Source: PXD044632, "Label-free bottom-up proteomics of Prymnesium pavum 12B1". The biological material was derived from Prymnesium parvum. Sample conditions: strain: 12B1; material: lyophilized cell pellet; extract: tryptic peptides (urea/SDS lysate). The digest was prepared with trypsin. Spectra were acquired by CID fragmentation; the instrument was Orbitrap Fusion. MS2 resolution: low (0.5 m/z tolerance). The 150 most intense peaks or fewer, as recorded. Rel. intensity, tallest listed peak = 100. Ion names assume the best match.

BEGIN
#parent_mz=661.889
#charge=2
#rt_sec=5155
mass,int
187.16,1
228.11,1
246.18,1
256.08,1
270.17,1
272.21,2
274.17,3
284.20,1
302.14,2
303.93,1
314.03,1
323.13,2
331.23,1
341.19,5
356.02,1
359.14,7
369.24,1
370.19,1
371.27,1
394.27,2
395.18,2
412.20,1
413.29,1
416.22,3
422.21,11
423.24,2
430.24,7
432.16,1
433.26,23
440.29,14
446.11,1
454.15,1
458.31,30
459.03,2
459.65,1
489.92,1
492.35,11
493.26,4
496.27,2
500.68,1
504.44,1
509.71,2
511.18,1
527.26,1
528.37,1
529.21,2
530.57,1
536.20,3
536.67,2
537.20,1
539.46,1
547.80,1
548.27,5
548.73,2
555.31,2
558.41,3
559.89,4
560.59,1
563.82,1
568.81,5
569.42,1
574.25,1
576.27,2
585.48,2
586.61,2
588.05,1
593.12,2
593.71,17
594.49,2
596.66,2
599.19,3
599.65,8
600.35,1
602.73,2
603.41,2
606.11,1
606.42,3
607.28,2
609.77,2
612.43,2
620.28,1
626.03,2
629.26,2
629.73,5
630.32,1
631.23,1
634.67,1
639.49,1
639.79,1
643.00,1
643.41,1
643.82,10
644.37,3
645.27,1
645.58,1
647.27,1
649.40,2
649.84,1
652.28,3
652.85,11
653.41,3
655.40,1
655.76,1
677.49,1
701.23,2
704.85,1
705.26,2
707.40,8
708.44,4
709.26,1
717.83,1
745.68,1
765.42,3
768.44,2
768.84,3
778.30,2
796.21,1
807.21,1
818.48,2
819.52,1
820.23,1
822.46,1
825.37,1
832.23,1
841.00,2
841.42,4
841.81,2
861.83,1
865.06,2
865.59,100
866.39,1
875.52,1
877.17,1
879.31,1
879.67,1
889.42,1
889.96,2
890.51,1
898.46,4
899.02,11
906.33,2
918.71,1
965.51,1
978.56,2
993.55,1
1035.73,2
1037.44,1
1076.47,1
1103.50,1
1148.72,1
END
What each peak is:
274.17 → y2 +VR
558.41 → y5 +GNI
768.84 → y7 +PI
865.59 → y8 +P
433.26 → y8++
458.31 → b5
555.31 → b6 +P
440.29 → b5-H2O
866.39 → y8 iso1
Best match: VSTGLPPIGNIVR (near certain, 99%)
Formula: C59H103N17O17
Calculated mass: 1321.7718 Da
Share of listed intensity explained: 36%
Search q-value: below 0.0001
Protein match: Cullin family profile domain-containing protein (AB1Y20_019847, A0AB34JW91)
Organism: Prymnesium parvum
Measured neutral mass: 1321.763 Da
Residues the ladder does not order: V1-L5, P7-I8, G9-I11, V12-R13